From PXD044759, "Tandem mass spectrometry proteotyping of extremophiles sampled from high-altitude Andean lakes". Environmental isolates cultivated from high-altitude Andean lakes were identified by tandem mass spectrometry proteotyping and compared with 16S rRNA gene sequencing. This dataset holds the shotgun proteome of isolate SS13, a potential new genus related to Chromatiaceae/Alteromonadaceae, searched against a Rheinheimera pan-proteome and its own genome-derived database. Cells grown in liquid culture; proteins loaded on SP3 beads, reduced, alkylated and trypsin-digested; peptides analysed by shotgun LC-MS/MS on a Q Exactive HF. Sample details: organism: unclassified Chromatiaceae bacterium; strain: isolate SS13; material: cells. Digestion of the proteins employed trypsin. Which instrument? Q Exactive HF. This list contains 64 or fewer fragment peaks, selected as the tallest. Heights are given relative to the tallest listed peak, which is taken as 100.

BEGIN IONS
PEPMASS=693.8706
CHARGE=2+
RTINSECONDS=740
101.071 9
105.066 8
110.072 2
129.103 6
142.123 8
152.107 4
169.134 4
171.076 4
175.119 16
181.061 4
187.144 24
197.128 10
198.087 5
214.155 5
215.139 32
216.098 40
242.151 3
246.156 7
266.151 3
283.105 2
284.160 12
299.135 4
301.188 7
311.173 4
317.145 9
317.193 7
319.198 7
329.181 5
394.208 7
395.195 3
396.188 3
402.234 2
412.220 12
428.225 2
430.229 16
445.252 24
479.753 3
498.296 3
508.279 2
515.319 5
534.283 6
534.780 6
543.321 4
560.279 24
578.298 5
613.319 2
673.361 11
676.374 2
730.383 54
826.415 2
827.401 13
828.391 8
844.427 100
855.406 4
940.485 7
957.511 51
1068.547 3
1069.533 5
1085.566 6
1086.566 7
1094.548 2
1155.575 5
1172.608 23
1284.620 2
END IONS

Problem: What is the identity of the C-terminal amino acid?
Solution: It is arginine (R).

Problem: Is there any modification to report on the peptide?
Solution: No modification to report.

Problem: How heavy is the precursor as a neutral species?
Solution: Neutral mass = 2 × (m/z − 1.00728) = 1385.727 Da.

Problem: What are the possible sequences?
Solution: LTSQINGLDQAAR (very high)

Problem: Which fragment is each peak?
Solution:
mz,ion
844.43,y8
730.38,y7
957.51,y9
216.10,SQ internal
215.14,b2
445.25,y4
560.28,y5
187.14,a2
1172.61,y11
430.23,b4
175.12,y1
827.40,y8-17
284.16,b3-18
412.22,b4-18
673.36,y6
197.13,b2-18
317.15,TSQ internal
101.07,immonium Q
940.49,y9-17
317.19,y3
246.16,y2
1086.57,y10 13C
534.78,y10-17^2+
1085.57,y10
534.28,y10-18^2+
329.18,SQI internal
1155.58,y11-17
214.16,QI-28 internal
198.09,SQ-18 internal
299.14,TSQ-18 internal
311.17,SQI-18 internal
1068.55,y10-17
242.15,QI internal
402.23,a4
826.42,y8-18
428.23,y4-17

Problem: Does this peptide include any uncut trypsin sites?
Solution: The peptide contains none.

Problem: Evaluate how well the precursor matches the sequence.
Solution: The expected m/z is 693.8704, making the error +0.3 ppm.